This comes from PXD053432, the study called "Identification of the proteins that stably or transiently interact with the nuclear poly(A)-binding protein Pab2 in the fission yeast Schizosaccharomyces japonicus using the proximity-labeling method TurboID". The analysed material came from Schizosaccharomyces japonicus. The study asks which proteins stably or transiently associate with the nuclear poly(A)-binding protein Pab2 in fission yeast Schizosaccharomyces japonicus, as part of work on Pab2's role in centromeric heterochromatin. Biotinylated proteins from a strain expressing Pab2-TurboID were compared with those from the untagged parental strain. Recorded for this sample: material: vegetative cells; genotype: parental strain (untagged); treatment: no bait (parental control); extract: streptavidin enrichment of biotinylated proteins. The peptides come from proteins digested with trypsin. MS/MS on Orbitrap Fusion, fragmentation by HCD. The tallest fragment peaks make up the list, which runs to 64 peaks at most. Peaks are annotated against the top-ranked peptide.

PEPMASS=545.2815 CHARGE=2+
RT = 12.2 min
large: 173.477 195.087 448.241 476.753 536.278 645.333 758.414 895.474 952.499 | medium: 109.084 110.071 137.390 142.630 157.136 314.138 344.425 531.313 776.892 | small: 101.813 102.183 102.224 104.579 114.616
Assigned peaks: 645.33 = y5; 758.41 = y6; 895.47 = y7; 448.24 = y7^2; 952.50 = y8; 476.75 = y8^2; 195.09 = b2; 314.14 = b3-18; 536.28 = p-18^2; 110.07 = H immonium
Matches:
  HGHIENNLR, near certain
Modifications: none
Elemental formula: C45H72N18O14
Intensity explained: 76%
Bond coverage: 4 of 8
Protein's organism: Schizosaccharomyces japonicus
Neutral mass: 1088.548 Da
Order not shown by the fragments: E5-R9